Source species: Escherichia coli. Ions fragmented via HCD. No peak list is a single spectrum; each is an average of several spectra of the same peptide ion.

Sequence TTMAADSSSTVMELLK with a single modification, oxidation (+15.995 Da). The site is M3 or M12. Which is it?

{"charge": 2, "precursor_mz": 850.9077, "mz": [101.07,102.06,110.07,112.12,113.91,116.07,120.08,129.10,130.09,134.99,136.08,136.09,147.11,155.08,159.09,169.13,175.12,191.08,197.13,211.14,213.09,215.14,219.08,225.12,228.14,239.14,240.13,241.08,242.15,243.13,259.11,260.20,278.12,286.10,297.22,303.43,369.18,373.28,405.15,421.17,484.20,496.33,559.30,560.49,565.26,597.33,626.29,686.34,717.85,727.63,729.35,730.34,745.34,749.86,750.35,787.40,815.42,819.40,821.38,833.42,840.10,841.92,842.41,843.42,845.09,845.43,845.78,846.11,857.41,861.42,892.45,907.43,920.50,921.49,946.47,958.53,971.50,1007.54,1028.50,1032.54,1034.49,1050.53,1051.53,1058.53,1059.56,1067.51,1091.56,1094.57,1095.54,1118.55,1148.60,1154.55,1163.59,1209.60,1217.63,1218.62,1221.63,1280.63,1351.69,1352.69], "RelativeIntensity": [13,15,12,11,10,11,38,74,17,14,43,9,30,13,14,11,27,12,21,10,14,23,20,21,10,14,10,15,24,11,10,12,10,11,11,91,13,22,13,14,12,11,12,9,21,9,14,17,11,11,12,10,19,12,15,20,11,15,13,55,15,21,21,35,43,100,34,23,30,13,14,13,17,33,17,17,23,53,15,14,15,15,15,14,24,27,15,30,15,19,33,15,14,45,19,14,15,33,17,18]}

y9 at 1007.54, y11 at 1209.60 and y12 at 1280.63 will fit M3 but will not fit M12. The modification is located at M3, i.e. TTM(ox)AADSSSTVMELLK.

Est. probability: 99%
Fragment ions:
* 102.06 = immonium E
* 129.10 = y1-H2O
* 130.09 = y1-NH3
* 147.11 = y1
* 260.20 = y2
* 373.28 = y3
* 421.17 = b4
* 717.85 = y14-CH4SO++
* 749.86 = y14++
* 750.35 = y14++ M+1
* 920.50 = y8
* 1007.54 = y9
* 1094.57 = y10
* 1209.60 = y11
* 1280.63 = y12
* 1351.69 = y13
* 1352.69 = y13 M+1